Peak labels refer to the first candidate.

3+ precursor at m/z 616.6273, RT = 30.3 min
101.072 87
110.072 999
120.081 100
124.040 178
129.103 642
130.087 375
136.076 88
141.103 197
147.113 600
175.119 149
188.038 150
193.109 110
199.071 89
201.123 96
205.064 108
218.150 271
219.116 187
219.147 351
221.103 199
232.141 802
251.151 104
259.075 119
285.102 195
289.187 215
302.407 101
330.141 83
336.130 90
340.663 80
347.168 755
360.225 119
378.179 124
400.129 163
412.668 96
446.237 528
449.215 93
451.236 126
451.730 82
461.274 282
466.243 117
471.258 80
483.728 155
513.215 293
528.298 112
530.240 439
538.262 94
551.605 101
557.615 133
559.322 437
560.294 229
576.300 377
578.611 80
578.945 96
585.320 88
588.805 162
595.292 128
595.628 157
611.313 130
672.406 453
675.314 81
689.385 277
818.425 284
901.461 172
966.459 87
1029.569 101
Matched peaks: 147.113: y1+, 218.150: y2+, 289.187: y3+, 360.225: y4+, 461.274: y5+, 576.300: y6+, 689.385: y7+, 818.425: y8+, 285.102: b2+, 400.129: b3+, 513.215: b4+, 378.179: b5++, 129.103: y1-H2O+, 130.087: y1-NH3+, 201.123: y2-NH3+, 901.461: y9-CH4SO+, 538.262: y10-H2O++, 221.103: b2-CH4SO+, 336.130: b3-CH4SO+, 449.215: b4-CH4SO+, 595.292: p-CH4SO+++, 471.258: internal DLK[+114.0429], 101.072: Q immonium, 110.072: H immonium, 595.628: p-CH4SO+++ iso1
Interpretation: HM[+15.9949]DLK[+114.0429]QM[+15.9949]ELDTAAAK
Probability correct: 99%
Other candidates: none found
Modifications: oxidation on M2, a diglycine remnant of ubiquitin on K5 and oxidation on M7; Elemental formula: C75H126N22O28S2; Error: +2.6 ppm; Matched intensity: 46%; Bonds covered: 12 of 14; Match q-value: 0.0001; Source protein: RelA-associated inhibitor (PPP1R13L, Q8WUF5); Position in protein: 24-38; Residues the ladder does not order: H1-M2, Q6-M7

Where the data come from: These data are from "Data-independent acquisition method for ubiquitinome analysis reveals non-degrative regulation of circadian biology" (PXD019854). This sample is of Homo sapiens origin. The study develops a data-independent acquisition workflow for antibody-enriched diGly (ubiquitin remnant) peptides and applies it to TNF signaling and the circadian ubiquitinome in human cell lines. Sample details: strain: U2OS; material: cells; treatment: MG132 (proteasome inhibitor); dose: 10 µM; time: 4 h; medium: DMEM with 10% fetal bovine serum; extract: diGly (K-ε-GG) antibody enrichment; fraction: pool P1. The digestion used trypsin. Peptides were fragmented with HCD and the spectra were recorded on Q Exactive.